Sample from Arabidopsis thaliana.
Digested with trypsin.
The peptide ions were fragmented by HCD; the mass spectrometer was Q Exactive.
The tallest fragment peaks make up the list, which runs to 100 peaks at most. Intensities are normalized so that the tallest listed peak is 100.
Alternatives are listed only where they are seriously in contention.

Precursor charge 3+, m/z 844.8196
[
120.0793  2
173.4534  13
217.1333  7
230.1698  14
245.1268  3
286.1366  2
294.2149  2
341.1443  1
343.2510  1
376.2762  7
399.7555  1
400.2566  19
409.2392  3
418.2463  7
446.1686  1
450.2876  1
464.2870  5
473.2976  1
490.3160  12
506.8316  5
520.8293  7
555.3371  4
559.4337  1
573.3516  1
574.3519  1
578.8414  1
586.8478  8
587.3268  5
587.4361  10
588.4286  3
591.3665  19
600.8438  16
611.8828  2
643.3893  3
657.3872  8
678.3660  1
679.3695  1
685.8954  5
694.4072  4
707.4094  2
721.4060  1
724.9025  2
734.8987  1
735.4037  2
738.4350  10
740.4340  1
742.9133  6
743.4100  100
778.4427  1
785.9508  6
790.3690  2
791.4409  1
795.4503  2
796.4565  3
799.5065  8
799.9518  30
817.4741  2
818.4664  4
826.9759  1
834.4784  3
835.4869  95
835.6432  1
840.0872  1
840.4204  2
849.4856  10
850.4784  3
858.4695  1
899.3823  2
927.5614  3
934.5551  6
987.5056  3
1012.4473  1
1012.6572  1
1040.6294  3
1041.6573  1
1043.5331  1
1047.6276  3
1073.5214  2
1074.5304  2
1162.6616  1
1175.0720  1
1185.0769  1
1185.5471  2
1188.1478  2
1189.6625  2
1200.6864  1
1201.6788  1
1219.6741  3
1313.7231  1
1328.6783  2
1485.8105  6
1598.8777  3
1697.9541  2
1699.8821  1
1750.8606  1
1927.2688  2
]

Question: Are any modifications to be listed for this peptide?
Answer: Yes. Modification(s): a TMT 6/10/11-plex tag on the N-terminus, a TMT 6/10/11-plex tag on K1, carbamidomethylation on C6 and a TMT 6/10/11-plex tag on K16.

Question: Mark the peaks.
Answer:
120.0793 → imm F
217.1333 → internal PF-CO
230.1698 → intact tag
245.1268 → internal PF
294.2149 → b1++
341.1443 → internal PDQ
376.2762 → y1+
400.2566 → b3++
409.2392 → y5-H2O++
418.2463 → y5++
446.1686 → internal C(cam)LGD
464.2870 → b4++
473.2976 → y2-NH3+
490.3160 → y2+
520.8293 → b5++
559.4337 → a1+
573.3516 → y3-H2O+
591.3665 → y3+
600.8438 → b6++
657.3872 → b7++
685.8954 → b8++
721.4060 → y4-NH3+
734.8987 → b9-NH3++
735.4037 → b9-NH3++ isotope
738.4350 → y4+
743.4100 → b9++
791.4409 → b10-NH3++
799.5065 → b3+
799.9518 → b10++
817.4741 → y5-H2O+
818.4664 → y5-NH3+
835.4869 → y5+
849.4856 → b11++
858.4695 → y13-H2O++
927.5614 → b4+
934.5551 → y6+
1047.6276 → y7+
1162.6616 → y8+
1200.6864 → b6+
1201.6788 → y9-H2O+
1219.6741 → y9+
1485.8105 → b9+
1697.9541 → b11+

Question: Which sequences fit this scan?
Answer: (tmt)-K(tmt)PDQLC(cam)LGDLVPFTNK(tmt), probability 99%

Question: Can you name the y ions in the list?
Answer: y1, y2, y3, y4, y5, y6, y7, y8 and y9.